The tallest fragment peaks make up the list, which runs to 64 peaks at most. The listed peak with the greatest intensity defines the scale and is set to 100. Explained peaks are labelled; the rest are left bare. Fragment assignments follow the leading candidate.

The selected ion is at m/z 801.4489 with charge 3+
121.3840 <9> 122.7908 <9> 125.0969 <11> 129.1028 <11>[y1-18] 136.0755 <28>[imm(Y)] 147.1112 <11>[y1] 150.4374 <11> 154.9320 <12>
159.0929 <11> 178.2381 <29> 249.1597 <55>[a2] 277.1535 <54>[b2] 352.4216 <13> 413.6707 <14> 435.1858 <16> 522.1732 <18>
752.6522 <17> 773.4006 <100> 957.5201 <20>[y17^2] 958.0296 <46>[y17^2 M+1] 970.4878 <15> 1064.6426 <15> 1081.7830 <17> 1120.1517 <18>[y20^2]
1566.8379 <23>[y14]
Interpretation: YLLVPLHSTLSSEEQALVFKK (90%)
Modified residues: none | Monoisotopic mass: 2401.3257 Da | Bonds covered: 5 of 20 | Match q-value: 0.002 | Taxon: Trichoplusia ni | Observed mass: 2401.325 Da

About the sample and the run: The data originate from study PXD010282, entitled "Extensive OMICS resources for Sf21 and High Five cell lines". The study's record names Spodoptera frugiperda and Trichoplusia ni. The sample: strain: High Five; material: cells; extract: tryptic peptides, high pH reversed-phase prefractionated; method: MaxQuant Andromeda peak list, HCD FTMS. The digestion used trypsin. Charge deconvolution was applied to those fragments whose charge was readable.